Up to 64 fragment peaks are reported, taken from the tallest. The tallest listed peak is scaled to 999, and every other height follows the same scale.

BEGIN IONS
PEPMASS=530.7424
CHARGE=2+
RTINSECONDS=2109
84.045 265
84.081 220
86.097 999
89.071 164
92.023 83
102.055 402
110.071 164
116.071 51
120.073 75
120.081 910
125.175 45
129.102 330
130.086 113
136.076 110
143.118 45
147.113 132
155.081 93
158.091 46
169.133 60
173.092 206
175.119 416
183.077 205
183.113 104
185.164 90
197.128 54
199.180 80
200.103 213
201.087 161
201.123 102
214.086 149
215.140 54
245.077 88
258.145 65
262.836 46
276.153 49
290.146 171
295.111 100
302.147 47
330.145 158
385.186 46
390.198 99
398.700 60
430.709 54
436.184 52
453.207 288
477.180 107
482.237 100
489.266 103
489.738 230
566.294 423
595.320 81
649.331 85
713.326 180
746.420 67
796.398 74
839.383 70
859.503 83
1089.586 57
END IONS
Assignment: EAFM[Oxidation]LYDR 99%
Mods: oxidation on M4
Chemical formula: C47H69N11O15S
Precursor mass error: +0.7 ppm
Share of listed intensity explained: 60%
Bonds covered: 6 of 7
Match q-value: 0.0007
Residues whose order the peaks leave open: E1-A2
Matched peaks:
ion	m/z
imm. L/I	86.097
imm. F	120.081
y4+	566.294
y1+	175.119
a1+	102.055
y3+	453.207
imm. E-H2O	84.045
a2+	173.092
b2-H2O+	183.077
y5+	713.326
y2+	290.146
b2+	201.087
b3-H2O+	330.145
imm. Y	136.076
b4-H2O+	477.180
int FM[Oxidation]	295.111
y5-CH4SO+	649.331
y6-CH4SO+	796.398
y6-CH4SO++	398.700
y6++	430.709
y3-NH3+	436.184
y1-NH3+	158.091

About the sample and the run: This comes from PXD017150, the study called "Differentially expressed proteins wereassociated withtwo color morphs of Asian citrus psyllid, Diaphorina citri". The material is from Diaphorina citri. The peptides come from proteins digested with trypsin. Run on Q Exactive.